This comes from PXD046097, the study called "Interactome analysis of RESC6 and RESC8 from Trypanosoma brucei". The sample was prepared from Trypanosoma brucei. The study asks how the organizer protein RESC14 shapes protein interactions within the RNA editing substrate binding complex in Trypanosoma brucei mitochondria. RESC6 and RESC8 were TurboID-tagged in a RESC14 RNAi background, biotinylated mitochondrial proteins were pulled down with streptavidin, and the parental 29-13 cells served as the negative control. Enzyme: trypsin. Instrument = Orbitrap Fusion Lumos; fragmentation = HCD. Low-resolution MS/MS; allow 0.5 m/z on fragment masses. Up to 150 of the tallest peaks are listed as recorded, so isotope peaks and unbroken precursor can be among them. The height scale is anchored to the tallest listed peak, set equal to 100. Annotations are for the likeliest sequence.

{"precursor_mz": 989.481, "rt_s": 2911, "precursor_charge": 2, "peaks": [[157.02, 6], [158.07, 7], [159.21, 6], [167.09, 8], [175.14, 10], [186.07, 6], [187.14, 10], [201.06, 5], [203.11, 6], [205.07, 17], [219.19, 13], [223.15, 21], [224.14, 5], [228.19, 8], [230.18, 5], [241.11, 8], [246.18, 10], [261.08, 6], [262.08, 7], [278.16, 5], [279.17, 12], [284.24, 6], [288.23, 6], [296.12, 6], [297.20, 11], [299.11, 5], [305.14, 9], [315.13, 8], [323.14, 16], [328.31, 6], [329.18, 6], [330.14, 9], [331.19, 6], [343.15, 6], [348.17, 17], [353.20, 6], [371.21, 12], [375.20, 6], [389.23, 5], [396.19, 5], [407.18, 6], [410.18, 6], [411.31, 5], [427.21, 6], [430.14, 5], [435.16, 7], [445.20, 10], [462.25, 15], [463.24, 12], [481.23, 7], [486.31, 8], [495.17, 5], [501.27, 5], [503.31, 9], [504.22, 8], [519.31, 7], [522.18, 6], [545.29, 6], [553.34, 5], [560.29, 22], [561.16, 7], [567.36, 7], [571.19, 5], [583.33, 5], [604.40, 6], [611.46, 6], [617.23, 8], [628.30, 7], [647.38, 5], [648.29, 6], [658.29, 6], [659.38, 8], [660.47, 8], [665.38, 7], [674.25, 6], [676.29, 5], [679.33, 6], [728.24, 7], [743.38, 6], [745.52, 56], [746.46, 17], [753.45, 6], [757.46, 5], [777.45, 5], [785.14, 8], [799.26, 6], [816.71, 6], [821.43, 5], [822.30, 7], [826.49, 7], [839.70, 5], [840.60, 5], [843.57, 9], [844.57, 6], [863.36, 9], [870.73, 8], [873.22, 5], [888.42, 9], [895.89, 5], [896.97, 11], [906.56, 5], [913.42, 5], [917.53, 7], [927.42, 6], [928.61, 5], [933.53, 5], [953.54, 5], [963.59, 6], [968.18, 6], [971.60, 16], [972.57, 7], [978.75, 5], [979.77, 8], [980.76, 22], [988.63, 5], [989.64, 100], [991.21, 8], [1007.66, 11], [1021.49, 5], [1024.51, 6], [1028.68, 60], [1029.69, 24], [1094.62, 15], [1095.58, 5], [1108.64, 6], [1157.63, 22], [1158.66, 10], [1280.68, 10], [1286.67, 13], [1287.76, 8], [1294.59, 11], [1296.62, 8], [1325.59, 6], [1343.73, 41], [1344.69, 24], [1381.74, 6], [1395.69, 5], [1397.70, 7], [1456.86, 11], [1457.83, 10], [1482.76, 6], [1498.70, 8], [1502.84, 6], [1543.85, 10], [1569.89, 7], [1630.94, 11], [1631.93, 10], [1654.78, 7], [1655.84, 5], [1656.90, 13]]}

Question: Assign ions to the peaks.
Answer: 175.14 = y1 +R | 262.08 = y2 +S | 375.20 = y3 +L | 462.25 = y4 +S | 648.29 = y6 +SV | 745.52 = y7 +P | 1028.68 = y10 +PSV | 1157.63 = y11 +E | 1286.67 = y12 +E | 1343.73 = y13 +G | 1456.86 = y14 +L | 1543.85 = y15 +S | 1630.94 = y16 +S | 219.19 = b2 +M[+15.9949]A | 348.17 = b3 +E | 435.16 = b4 +S | 522.18 = b5 +S | 821.43 = b8 +LGE | 201.06 = b2-H2O | 330.14 = b3-H2O | 617.23 = b6-H2O | 674.25 = b7-H2O | 1498.70 = b15-H2O | 407.18 = a4 | 980.76 = precursor-H2O(2+) | 746.46 = y7 iso1 | 1029.69 = y10 iso1 | 1158.66 = y11 iso1 | 1287.76 = y12 iso1 | 1344.69 = y13 iso1 | 1457.83 = y14 iso1 | 1631.93 = y16 iso1

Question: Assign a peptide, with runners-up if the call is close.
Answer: M[+15.9949]AESSLGEEPSVPSVSLSR
Match probability: 99%

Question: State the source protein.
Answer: Uncharacterized protein (Tb07.27E10.570, Q57ZG1), residues 1850 to 1868.

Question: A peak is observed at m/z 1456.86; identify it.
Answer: mz=1456.86; ion=y14; description=the last 14 residues (LGEEPSVPSVSLSR), charge 1+